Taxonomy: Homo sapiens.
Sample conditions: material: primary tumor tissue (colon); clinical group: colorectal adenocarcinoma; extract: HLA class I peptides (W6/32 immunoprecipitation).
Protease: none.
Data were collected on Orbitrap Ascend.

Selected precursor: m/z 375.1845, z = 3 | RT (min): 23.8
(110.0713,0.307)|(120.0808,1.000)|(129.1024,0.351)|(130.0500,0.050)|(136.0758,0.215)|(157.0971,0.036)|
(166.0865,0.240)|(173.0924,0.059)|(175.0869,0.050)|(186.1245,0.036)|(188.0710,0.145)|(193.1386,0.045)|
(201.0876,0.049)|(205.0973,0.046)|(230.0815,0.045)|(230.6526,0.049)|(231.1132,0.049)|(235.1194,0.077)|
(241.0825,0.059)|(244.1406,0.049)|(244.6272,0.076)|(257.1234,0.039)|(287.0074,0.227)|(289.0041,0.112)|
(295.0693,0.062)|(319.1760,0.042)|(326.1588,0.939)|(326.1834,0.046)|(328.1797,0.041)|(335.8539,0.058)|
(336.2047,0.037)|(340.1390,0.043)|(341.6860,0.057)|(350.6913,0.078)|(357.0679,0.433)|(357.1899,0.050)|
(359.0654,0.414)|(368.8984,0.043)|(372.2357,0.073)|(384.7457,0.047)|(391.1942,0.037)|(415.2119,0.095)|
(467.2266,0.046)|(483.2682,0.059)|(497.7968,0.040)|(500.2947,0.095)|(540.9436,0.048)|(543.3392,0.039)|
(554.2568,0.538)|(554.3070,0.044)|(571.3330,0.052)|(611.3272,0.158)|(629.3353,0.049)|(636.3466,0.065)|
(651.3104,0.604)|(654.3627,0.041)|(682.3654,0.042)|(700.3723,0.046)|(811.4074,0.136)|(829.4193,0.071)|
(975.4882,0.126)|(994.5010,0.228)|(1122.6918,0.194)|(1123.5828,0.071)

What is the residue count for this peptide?
9 residues long.

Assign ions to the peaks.
- 166.0865: y1 +F
- 244.1406: b2 +RS
- 372.2357: b3 +K
- 500.2947: b4 +Q
- 571.3330: b5 +A
- 700.3723: b6 +E
- 350.6913: b6²⁺
- 829.4193: b7 +E
- 415.2119: b7²⁺
- 483.2682: b4-NH3
- 554.3070: b5-NH3
- 682.3654: b6-H2O
- 341.6860: b6-H2O²⁺
- 811.4074: b7-H2O
- 543.3392: a5
- 120.0808: immonium F

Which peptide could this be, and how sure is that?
{"RSKQAEEEF": "confident, 99%"}

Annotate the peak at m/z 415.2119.
The peak at m/z 415.2119 is assigned to b7²⁺, which represents the first 7 residues (RSKQAEE), charge 2+.

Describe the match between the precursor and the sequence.
Against the calculated m/z of 375.1841, the error is +1.0 ppm.